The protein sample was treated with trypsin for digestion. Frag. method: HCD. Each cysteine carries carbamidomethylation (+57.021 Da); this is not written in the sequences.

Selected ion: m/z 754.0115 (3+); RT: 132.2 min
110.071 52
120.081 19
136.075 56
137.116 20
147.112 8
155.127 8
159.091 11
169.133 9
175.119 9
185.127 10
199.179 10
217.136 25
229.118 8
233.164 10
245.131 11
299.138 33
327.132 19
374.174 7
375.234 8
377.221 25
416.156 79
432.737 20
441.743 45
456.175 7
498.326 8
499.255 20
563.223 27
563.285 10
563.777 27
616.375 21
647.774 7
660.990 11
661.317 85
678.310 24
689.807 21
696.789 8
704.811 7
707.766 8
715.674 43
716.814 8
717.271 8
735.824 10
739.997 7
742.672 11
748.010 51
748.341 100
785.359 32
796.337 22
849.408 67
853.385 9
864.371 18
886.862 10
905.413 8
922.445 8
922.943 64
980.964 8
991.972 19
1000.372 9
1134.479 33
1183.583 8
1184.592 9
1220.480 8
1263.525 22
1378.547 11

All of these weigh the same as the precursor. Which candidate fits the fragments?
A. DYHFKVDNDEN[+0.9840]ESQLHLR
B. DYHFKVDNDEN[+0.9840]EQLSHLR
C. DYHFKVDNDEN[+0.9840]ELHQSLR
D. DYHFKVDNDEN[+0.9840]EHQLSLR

D (DYHFKVDNDEN[+0.9840]EHQLSLR).

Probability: 99%
Peak annotations:
y1	175.119
y3	375.234
y5	616.375
y6 2+	377.221
y7 2+	441.743
y8 2+	499.255
y9 2+	563.777
y11 2+	678.310
y12 2+	735.824
y13 2+	785.359
y14 2+	849.408
y15 2+	922.943
y16 3+	661.317
y17 3+	715.674
b3	416.156
b4	563.223
b7	905.413
b9	1134.479
b10	1263.525
b11	1378.547
b14 2+	886.862
y7-H2O 2+	432.737
precursor-H2O 3+	748.010
precursor-NH3 3+	748.341
imm H	110.071
imm F	120.081
imm Y	136.075